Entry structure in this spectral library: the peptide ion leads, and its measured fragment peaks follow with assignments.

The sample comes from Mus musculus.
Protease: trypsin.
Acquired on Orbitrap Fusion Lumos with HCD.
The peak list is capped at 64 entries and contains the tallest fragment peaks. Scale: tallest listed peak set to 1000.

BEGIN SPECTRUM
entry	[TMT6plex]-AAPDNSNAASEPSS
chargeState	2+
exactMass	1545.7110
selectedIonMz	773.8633
#mz,I(rel),Annotation
144.542,55,
148.008,73,
148.582,51,
152.057,109,
157.097,230,internal PS-CO
165.946,50,
167.081,65,internal PS-H2O
175.071,54,y2-H2O
178.199,480,
178.206,309,
183.313,50,
185.092,402,internal PS
188.536,52,
190.623,60,
191.961,55,
193.082,180,y2
217.081,53,internal SE
229.815,59,
230.170,129,intact tag
240.708,53,
244.129,145,
254.114,148,
272.124,104,y3-H2O
273.212,64,a1
290.135,1000,y3
299.450,58,
301.207,251,b1
306.049,79,
327.130,65,internal PDN
329.066,60,
341.182,201,
344.249,84,a2
349.687,132,
372.245,576,b2
384.198,171,
393.204,262,
468.223,62,
477.231,76,
485.744,401,
511.066,55,
584.325,484,b4
634.829,62,
653.259,69,
679.202,69,
698.368,272,b5
741.845,86,
757.405,73,a6
767.389,189,b6-H2O
785.398,243,b6
881.428,81,b7-H2O
899.444,322,b7
907.468,102,
942.486,130,a8
970.478,272,b8
1013.520,85,a9
1041.515,369,b9
1100.551,167,a10
1110.541,73,b10-H2O
1128.548,324,b10
1229.596,251,a11
1239.581,89,b11-H2O
1240.566,94,b11-NH3
1257.594,221,b11
1515.500,79,
END SPECTRUM
Confidence in the match: firm

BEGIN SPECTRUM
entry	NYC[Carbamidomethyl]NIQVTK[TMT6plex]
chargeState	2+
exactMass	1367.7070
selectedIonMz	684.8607
#mz,I(rel),Annotation
133.043,178,imm. C(cam)
136.076,208,imm. Y
146.060,49,
152.057,34,
178.202,50,
181.097,33,
184.072,43,
191.081,25,
200.139,66,internal NI-CO
228.134,51,internal NI
230.059,75,
230.170,266,intact tag
233.092,84,
247.086,40,internal C[Carbamidomethyl]N-CO
250.118,521,a2
258.054,61,
261.087,49,b2-NH3
273.065,29,
275.081,304,internal C[Carbamidomethyl]N
278.114,225,b2
312.098,60,
324.101,62,internal YC[Carbamidomethyl]
329.125,47,
330.109,47,
343.143,72,
347.135,104,
356.193,27,internal NIQ
357.119,29,
360.170,49,
371.138,32,
375.130,25,
376.276,404,y1
388.165,146,internal C[Carbamidomethyl]NI
420.133,27,b3-H2O
421.118,73,b3-NH3
433.297,29,
438.144,290,b3
448.129,54,
459.313,31,y2-H2O
461.178,53,
477.323,1000,y2
499.197,26,
518.134,25,
535.161,37,b4-NH3
552.187,52,b4
558.381,36,y3-H2O
561.212,26,
576.392,701,y3
586.376,69,
620.250,40,
648.244,33,b5-NH3
652.868,30,
665.271,45,b5
687.424,358,y4-NH3
704.450,839,y4
714.434,97,
782.497,27,
817.534,270,y5
827.518,46,
897.525,25,
914.550,48,y6-NH3
931.576,201,y6
1074.580,32,y7-NH3
1091.606,104,y7
END SPECTRUM
Confidence in the match: firm

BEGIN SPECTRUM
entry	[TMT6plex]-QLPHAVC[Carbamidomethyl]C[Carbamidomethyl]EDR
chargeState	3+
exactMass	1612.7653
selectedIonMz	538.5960
#mz,I(rel),Annotation
133.043,35,imm. C(cam)
143.118,27,
158.092,28,y1-NH3
175.119,185,y1
178.064,23,
178.204,44,
207.124,73,internal PH-CO
209.103,16,internal HA
222.163,27,
230.170,69,intact tag
235.119,38,internal PH
273.119,17,y2-NH3
276.047,16,
276.167,33,
284.687,20,
290.081,20,internal C[Carbamidomethyl]E
290.146,85,y2
321.069,36,internal C[Carbamidomethyl]C[Carbamidomethyl]
330.234,49,a1
331.144,18,internal AVC[Carbamidomethyl]
331.221,36,
339.218,417,
353.216,344,b4++
358.229,452,b1
370.129,15,y5++
374.737,36,
376.276,40,
388.734,125,b5++
398.251,24,
405.108,21,internal C[Carbamidomethyl]ED
419.189,19,y3
438.269,32,b6++
443.318,75,a2
450.111,34,internal C[Carbamidomethyl]C[Carbamidomethyl]E
460.224,23,
470.310,16,
471.313,1000,b2
562.192,37,y4-NH3
565.138,23,internal C[Carbamidomethyl]C[Carbamidomethyl]ED
568.366,115,b3
572.236,15,y9++
579.219,79,y4
617.419,22,
644.346,16,
648.241,23,
677.430,28,a4
705.424,44,b4
722.223,63,y5-NH3
739.249,274,y5
747.309,29,
761.387,15,
776.462,23,b5
818.345,28,
821.292,15,y6-NH3
838.317,352,y6
847.471,14,
892.328,16,y7-NH3
909.354,448,y7
918.510,19,
919.507,39,
921.519,30,
922.516,68,
1046.413,105,y8
1143.465,49,y9
END SPECTRUM
Confidence in the match: firm